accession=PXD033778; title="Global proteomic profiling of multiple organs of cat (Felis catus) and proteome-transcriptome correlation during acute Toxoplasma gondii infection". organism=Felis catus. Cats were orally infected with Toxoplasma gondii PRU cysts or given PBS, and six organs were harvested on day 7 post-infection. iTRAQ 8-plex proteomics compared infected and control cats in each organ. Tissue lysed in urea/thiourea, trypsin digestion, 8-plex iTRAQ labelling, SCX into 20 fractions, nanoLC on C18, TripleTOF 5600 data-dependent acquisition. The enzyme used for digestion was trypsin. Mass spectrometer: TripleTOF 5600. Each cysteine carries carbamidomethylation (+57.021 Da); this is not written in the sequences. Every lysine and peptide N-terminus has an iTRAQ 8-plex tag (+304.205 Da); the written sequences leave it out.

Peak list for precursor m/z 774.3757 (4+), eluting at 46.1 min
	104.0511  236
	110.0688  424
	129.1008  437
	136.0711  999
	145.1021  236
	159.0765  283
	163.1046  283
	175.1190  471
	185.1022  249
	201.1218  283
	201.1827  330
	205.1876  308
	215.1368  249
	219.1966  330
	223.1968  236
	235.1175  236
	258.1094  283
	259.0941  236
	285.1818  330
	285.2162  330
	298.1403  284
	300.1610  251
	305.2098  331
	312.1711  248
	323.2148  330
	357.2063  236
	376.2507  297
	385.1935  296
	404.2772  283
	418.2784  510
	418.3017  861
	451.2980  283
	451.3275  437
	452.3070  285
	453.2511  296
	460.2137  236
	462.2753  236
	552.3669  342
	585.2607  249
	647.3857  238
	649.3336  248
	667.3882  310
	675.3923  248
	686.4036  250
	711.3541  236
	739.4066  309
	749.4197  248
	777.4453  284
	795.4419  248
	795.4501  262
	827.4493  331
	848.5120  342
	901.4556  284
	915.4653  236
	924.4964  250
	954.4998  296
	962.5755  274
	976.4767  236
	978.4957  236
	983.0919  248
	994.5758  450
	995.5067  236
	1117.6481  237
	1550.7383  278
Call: LDWSHNFTNMLGYTDAQFTELMR
Confidence: 60%
Could also be: none
Annotation:
m/z 175.1190: y1
m/z 649.3336: y5
m/z 995.5067: y8
m/z 418.3017: b1
m/z 1550.7383: b10
m/z 104.0511: immonium M